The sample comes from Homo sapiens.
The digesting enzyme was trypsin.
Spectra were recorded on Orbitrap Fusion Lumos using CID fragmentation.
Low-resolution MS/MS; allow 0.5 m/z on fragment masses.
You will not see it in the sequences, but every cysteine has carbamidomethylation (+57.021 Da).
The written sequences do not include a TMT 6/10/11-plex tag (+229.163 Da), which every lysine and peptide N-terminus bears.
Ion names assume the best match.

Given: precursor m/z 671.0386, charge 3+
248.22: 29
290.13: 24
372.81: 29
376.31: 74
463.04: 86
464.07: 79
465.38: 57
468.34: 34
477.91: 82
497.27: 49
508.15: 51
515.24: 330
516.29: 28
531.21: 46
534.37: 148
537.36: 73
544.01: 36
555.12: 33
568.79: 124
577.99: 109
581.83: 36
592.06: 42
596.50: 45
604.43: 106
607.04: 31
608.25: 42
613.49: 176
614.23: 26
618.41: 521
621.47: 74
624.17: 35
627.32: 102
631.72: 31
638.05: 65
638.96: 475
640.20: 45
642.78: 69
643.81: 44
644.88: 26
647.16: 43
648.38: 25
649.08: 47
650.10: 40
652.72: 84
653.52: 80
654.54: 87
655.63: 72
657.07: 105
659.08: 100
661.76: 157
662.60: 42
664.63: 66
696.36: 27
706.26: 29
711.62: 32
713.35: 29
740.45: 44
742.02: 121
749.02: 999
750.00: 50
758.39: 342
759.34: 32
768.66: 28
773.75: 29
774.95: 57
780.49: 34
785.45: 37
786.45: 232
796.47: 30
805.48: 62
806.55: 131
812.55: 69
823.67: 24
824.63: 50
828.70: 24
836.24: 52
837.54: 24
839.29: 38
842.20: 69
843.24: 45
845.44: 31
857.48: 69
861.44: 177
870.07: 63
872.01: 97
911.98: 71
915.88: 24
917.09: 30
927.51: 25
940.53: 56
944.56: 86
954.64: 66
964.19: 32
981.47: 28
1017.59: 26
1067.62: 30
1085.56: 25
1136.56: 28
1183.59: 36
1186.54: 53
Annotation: y3 +TGL at 290.13 | y5 +PQ at 515.24 | y7 +SR at 758.39 | y8 +V at 857.48 | y9 +S at 944.56 | y12^2 +PAL at 613.49 | b5 at 786.45 | b7 +PA at 954.64 | b7^2 at 477.91 | b8 +L at 1067.62 | b8^2 at 534.37 | b9^2 +S at 577.99 | b10^2 +V at 627.32 | b12^2 +SR at 749.02 | b14^2 +PQ at 861.44 | y12-H2O^2 at 604.43 | b9-H2O^2 at 568.79 | b10-H2O^2 at 618.41 | y7+i at 759.34
Plausible peptides:
1) AQDEIPALSVSRPQTGL (0.99)
Molecular formula: C84[13C]4H148N23[15N]O29 | Monoisotopic mass: 2010.0949 Da | Precursor mass error: -0.4 ppm | Explained intensity: 46% | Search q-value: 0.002 | Source protein: 26S proteasome regulatory subunit 6B (PSMC4, P43686) | Protein positions: 11-27 | Protein's organism: Homo sapiens | Peptide ends: one end was not made by the enzyme